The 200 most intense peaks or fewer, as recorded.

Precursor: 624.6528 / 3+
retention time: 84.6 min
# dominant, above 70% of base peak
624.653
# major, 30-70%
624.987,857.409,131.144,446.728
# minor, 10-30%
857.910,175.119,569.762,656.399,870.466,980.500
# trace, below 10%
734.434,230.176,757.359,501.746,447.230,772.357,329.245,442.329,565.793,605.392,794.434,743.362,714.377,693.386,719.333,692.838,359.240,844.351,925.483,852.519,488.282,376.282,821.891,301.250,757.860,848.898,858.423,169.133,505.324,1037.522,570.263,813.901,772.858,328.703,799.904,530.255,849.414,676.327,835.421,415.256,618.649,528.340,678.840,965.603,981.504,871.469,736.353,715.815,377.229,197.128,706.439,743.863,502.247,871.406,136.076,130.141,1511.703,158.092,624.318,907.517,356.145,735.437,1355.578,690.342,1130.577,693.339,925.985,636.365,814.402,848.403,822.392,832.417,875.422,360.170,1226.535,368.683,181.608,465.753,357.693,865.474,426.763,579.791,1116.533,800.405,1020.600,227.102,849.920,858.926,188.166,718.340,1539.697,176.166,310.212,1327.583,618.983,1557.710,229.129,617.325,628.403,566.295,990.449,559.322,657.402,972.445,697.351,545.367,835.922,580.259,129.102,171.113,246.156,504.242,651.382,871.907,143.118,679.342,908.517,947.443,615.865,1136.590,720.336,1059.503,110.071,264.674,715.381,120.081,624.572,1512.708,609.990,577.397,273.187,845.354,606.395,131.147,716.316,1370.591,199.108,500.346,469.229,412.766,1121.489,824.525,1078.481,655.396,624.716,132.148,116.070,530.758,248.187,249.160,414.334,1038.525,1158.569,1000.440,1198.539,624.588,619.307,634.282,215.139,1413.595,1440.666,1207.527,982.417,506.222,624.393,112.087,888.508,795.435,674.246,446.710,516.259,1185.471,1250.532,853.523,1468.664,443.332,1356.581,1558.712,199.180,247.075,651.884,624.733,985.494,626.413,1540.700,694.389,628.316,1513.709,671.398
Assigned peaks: none made
Top candidate: unidentified
Measured neutral mass: 1870.937 Da

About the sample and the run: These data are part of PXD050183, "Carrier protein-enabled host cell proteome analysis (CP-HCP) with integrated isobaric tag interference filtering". The specimen is from Escherichia coli. The sample: strain: DH5-alpha; material: cell lysate digest; medium: LB broth. Digestion was done with trypsin. For these measurements the instrument was Orbitrap Fusion and fragmentation was done by HCD.